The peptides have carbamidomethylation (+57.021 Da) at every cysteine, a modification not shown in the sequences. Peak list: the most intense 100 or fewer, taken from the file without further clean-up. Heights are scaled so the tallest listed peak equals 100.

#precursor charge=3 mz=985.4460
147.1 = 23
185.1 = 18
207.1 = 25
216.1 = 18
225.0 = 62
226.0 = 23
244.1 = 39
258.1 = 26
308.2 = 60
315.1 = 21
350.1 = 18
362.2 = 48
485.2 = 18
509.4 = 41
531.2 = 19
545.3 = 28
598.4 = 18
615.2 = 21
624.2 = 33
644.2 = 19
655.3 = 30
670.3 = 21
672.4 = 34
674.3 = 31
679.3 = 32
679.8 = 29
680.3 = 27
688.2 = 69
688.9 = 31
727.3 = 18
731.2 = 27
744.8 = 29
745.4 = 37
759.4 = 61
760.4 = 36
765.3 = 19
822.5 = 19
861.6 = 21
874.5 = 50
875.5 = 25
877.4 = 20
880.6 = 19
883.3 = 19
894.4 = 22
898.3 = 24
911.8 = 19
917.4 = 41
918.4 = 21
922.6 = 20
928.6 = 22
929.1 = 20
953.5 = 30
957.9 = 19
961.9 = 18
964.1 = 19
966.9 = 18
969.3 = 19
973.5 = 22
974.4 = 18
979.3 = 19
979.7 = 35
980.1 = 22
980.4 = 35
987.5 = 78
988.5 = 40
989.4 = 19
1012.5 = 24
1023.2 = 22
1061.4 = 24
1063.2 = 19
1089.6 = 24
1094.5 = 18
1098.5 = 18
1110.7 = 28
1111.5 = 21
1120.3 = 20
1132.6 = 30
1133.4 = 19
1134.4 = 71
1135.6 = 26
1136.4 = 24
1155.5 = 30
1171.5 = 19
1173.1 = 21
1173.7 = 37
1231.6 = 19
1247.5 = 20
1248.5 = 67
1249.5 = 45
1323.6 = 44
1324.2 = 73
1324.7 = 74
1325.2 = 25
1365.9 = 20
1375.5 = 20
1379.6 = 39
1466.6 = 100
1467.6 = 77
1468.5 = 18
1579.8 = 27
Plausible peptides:
- HSTGGTNKDYADGAISMNFLDSYFSQK - 99%
PTMs: none; Precursor mass error: -0.9 ppm; Explained intensity: 48%; Bonds covered: 19 of 26; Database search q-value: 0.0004; Protein's organism: Homo sapiens; Order not fixed by the main ion series: H1-S2, G4-N7, K8-D9, G13-A14, S25-Q26
Peak identities:
y12 1466.6
y8 987.5
y12+i 1467.6
y9 1134.4
b14^2 688.2
y10 1248.5
b2 225.0
y6 759.4
y7 874.5
y3 362.2
y10+i 1249.5
y4 509.4
y8+i 988.5
y11 1379.6
y6+i 760.4
p-H2O^3 979.7
y5 672.4
b12^2 624.2
b14-H2O^2 679.3
b7 655.3
b15^2 744.8
y13 1579.8
y2-NH3 258.1
y9+i 1135.6
b2-H2O 207.1
y7+i 875.5
b10 1061.4
b21-H2O^2 1089.6
b9 898.3
y1 147.1
b12 1247.5
y25^2 1365.9
y24^3 877.4
b14 1375.5
b8-H2O 765.3
y16^2 911.8
b10^2 531.2
b21^2 1098.5

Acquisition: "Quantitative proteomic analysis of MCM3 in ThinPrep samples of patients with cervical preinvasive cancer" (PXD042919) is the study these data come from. The sample was obtained from Homo sapiens. Experimental condition: material: cervical cytology cells (ThinPrep liquid-based sample); method: Orbitrap Fusion, DDA. Protease used: trypsin. Fragment tolerance: 0.5 m/z.